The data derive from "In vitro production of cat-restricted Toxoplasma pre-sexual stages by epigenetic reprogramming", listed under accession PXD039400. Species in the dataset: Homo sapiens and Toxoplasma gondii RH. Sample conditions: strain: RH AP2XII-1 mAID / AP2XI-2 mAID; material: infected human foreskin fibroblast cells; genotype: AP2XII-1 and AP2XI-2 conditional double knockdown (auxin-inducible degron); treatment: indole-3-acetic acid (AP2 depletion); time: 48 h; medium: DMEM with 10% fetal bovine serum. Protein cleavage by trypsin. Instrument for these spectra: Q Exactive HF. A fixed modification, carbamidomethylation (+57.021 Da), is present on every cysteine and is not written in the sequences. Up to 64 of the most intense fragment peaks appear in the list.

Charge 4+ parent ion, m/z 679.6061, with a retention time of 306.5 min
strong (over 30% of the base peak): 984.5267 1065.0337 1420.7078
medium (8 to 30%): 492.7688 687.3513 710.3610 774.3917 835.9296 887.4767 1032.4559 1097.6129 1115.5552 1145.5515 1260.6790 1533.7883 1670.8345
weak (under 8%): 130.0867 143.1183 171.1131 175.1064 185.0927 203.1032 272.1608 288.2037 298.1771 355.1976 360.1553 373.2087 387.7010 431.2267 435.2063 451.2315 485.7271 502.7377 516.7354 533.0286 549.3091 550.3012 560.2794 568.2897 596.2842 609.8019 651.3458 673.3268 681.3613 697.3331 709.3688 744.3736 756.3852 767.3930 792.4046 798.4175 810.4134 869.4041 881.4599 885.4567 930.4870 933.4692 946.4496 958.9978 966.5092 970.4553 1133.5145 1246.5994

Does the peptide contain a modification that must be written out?
No modifications to list.

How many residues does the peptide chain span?
Number of residues: 23.

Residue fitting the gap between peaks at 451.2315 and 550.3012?
A difference of 99.0697 is observed; it matches valine (V), residue mass 99.0684.

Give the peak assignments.
143.1183 internal LG-CO; 171.1131 internal LG; 175.1064 a2; 185.0927 b2-H2O; 203.1032 b2; 272.1608 internal TLG; 298.1771 b3-H2O; 355.1976 b4-H2O; 360.1553 internal PDF; 373.2087 b4; 387.7010 y6²⁺; 451.2315 y3; 492.7688 y8²⁺; 549.3091 y9²⁺; 550.3012 y4; 596.2842 internal PDFVH; 687.3513 y5; 709.3688 internal PDFVHI; 710.3610 y17³⁺; 756.3852 y6-H2O; 767.3930 y12²⁺; 774.3917 y6; 835.9296 y13²⁺; 885.4567 y14²⁺; 887.4767 y7; 958.9978 y15²⁺; 966.5092 y8-H2O; 984.5267 y8; 1065.0337 y17²⁺; 1097.6129 y9; 1115.5552 y18²⁺; 1260.6790 y10; 1420.7078 y11; 1533.7883 y12; 1670.8345 y13

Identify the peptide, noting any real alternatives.
TTLGITPDFVHICYLPLSHVFER (0.99)

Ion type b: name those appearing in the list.
b2 and b4.

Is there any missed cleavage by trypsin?
Missed cleavages: none.

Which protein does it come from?
AMP-binding enzyme domain-containing protein (BN1205_094230, B6KA83, Toxoplasma gondii), residues 411 to 433.